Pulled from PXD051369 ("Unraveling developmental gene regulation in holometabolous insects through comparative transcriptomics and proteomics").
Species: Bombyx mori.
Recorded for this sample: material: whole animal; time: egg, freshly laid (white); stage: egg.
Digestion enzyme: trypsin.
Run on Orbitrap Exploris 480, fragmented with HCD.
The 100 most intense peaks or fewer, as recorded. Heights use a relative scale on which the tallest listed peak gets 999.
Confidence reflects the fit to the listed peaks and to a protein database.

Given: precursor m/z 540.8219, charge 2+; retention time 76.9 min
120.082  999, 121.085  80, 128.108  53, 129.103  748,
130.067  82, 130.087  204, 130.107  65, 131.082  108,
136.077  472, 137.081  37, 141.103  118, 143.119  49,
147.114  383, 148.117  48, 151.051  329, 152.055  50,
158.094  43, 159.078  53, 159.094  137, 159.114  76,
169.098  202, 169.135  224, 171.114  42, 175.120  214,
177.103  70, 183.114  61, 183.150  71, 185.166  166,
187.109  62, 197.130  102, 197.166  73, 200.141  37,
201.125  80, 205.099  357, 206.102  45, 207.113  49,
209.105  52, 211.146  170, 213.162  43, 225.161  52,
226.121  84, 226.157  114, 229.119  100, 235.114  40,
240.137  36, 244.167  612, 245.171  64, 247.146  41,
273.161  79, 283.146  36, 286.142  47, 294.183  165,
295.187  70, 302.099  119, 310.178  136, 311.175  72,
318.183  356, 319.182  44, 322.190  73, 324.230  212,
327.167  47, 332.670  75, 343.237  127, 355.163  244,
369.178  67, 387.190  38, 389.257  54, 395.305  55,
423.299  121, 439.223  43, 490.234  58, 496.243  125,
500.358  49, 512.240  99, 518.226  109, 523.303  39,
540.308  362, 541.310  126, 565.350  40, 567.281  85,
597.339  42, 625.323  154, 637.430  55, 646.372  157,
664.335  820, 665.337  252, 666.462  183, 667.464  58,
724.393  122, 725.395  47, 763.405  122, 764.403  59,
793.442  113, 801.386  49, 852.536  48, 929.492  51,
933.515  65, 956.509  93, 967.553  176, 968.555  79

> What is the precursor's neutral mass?
Applying (m/z − 1.00728) × 2 yields 1079.629 Da.

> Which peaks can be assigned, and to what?
129.103 → y1-H2O
130.087 → y1-NH3
130.107 → y1-H2O isotope
147.114 → y1
148.117 → y1 isotope
201.125 → a2
226.157 → y2-H2O
229.119 → b2
244.167 → y2
245.171 → y2 isotope
286.142 → b3
343.237 → y3
512.240 → b5
625.323 → b6
666.462 → y6
667.464 → y6 isotope
967.553 → y9
968.555 → y9 isotope

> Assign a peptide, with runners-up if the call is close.
LN(+0.98)GEPLIVPK (99%)